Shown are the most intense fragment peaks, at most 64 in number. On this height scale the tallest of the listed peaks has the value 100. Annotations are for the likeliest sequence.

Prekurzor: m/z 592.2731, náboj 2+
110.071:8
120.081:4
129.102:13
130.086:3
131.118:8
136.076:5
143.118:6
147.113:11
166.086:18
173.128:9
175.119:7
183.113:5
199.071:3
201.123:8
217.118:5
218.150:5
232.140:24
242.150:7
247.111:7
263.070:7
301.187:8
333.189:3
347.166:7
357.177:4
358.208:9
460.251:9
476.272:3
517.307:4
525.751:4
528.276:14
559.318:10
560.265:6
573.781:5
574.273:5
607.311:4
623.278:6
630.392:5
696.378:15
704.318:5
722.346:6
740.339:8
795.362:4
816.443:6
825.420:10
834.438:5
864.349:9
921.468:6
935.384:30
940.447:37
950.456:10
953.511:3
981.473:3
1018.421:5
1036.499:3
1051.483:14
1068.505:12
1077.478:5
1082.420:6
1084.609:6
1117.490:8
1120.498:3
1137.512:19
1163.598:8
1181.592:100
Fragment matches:
| m/z | ion |
|---|---|
| 147.113 | y1+ |
| 218.150 | y2+ |
| 607.311 | y5+ |
| 834.438 | y7+ |
| 921.468 | y8+ |
| 1036.499 | y9+ |
| 263.070 | b2+ |
| 129.102 | y1-H2O+ |
| 130.086 | y1-NH3+ |
| 201.123 | y2-NH3+ |
| 199.071 | b2-CH4SO+ |
Candidate peptides:
- M(+15.99)DSNLEM(+15.99)IAK 90%
PTMs: oxidation on M1 and oxidation on M7 | Elemental formula: C47H82N12O19S2 | Explained intensity: 11% | Bonds covered: 6 of 9 | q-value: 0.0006 | Protein: P-type Ca(2+) transporter (LOC107807149, A0A1S4BDN1) | Observed mass: 1182.532 Da | Order not fixed by the main ion series: N4-L5, E6-I8

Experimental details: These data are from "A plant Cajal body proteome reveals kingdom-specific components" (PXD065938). In terms of species, the sample is from Nicotiana benthamiana. Recorded for this sample: material: leaf nuclear fractions and isolated Cajal bodies; extract: fluorescence-activated sorted nuclei and particles, crosslink reversed; method: label-free, Orbitrap Exploris 480, top20 HCD; pooled peak list. Proteolysis: trypsin. Fragment peaks have been charge-reduced to 1+ wherever their charge could be determined.